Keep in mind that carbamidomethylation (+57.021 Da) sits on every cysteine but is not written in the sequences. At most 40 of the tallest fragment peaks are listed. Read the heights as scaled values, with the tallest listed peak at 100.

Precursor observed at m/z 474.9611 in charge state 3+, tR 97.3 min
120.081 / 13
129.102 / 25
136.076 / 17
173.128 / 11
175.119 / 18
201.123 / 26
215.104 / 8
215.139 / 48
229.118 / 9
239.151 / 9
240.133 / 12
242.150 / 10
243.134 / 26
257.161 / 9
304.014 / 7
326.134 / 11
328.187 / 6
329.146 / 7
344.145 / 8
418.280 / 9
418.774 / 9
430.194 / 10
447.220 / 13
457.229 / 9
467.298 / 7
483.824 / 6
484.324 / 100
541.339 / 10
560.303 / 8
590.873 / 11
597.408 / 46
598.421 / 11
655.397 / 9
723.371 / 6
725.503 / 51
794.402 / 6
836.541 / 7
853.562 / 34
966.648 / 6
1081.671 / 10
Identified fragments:
| m/z | ion |
|---|---|
| 175.119 | y1 |
| 484.324 | y4 |
| 597.408 | y5 |
| 725.503 | y6 |
| 853.562 | y7 |
| 966.648 | y8 |
| 483.824 | y8++ |
| 1081.671 | y9 |
| 541.339 | y9++ |
| 590.873 | y10++ |
| 655.397 | y11++ |
| 243.134 | b2 |
| 457.229 | b4 |
| 257.161 | y2-NH3 |
| 467.298 | y4-NH3 |
| 836.541 | y7-NH3 |
| 418.774 | y7-NH3++ |
| 215.139 | a2 |
| 215.104 | internal VD |
| 229.118 | internal EV |
| 242.150 | internal IQ |
| 326.134 | internal EVD-H2O |
| 328.187 | internal VDI |
| 344.145 | internal EVD |
Candidate: LEVDIQKLPIVR (confident)
Modifications: none
Theoretical neutral mass: 1421.8606 Da
Precursor mass error: +0.6 ppm
Intensity explained: 71%
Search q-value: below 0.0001
Taxon: Helicobacter cinaedi
Probably co-isolated: TVNDVVAYIDANK (3+, m/z 474.58): b2 201.123, b4 430.194, y4 447.220, y5 560.303, y6 723.371, y7 794.402

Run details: Sample species: Helicobacter cinaedi CCUG 18818 = ATCC BAA-847. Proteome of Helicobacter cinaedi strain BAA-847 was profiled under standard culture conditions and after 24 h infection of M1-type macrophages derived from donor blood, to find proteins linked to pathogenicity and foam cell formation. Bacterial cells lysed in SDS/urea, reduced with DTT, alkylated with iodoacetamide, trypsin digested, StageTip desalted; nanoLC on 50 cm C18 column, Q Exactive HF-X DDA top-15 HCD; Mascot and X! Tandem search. The sample: strain: ATCC BAA-847. The proteins underwent trypsin digestion.